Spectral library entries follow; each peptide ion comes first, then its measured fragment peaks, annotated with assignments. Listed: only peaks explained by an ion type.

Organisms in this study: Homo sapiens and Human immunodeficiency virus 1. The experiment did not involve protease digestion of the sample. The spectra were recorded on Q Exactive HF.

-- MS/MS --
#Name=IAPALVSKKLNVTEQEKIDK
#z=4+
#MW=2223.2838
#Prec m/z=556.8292
m/z Abund annotation
2040.164 100.0 y18
1872.074 19.6 y16
1943.110 15.3 y17
1758.992 11.4 y15
1659.923 10.3 y14
2111.202 6.4 y19
157.133 5.4 a2
169.097 4.3 int(AP)
185.128 3.8 b2
2022.148 3.5 y18-H2O
990.508 2.9 y8
282.181 2.9 b3
1854.051 2.5 y16-H2O
1316.701 2.3 y11
187.107 1.7 int(VS)
159.112 1.6 int(VS-CO)
1203.617 1.6 y10
889.461 1.4 y7
1444.801 1.3 y12
1572.891 1.2 y13
262.140 1.2 y2
ID confidence: almost certain

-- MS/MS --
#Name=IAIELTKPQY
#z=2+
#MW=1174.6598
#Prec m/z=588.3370
m/z Abund annotation
86.096 100.0 imm L/I
185.128 30.8 b2
407.192 23.2 y3
157.133 20.5 a2
136.075 20.1 imm Y
243.133 17.9 int(IE)
749.418 16.4 y6
215.138 14.9 int(LT)
182.081 13.0 y1
878.460 11.9 y7
636.334 9.9 y5
84.081 9.6 imm K-NH3
535.286 7.6 y4
226.118 6.1 int(PQ)
102.055 5.5 imm E
427.254 5.1 b4
1062.581 4.4 y9
298.212 4.4 b3
314.170 4.4 int(AIE)
84.044 4.2 imm E-H2O
197.128 3.8 int(LT-H2O)
991.544 3.7 y8
356.217 3.3 int(IEL)
457.264 3.2 int(IELT)
860.450 3.1 y7-H2O
293.113 2.5 y2-NH3
187.144 2.4 int(LT-CO)
ID confidence: almost certain